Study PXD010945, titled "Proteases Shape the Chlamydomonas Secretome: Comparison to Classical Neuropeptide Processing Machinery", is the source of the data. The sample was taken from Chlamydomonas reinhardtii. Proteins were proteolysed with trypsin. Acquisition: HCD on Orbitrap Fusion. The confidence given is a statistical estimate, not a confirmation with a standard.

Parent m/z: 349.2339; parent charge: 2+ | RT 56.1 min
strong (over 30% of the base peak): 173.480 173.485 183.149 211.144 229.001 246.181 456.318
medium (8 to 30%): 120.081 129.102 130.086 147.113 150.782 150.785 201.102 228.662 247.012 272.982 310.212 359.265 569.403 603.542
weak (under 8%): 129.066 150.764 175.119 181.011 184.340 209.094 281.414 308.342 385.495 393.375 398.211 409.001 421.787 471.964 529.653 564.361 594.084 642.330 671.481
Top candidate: GAIPLVK
Confidence: confident, 99%
PTMs: none; Theoretical neutral mass: 696.4534 Da; Precursor error: -0.2 ppm; Explained intensity: 34%; Protein: UTP--glucose-1-phosphate uridylyltransferase (CHLRE_04g229700v5, A8ITF3); Residues: 391-397; Precursor neutral mass: 696.453 Da; Residues the ladder does not order: G1-A2
Assigned peaks:
b2	129.07
y1-H2O	129.10
y1-NH3	130.09
y1	147.11
y4(2+)	228.66
y2	246.18
int PLV	310.21
y3	359.27
y4	456.32
y5	569.40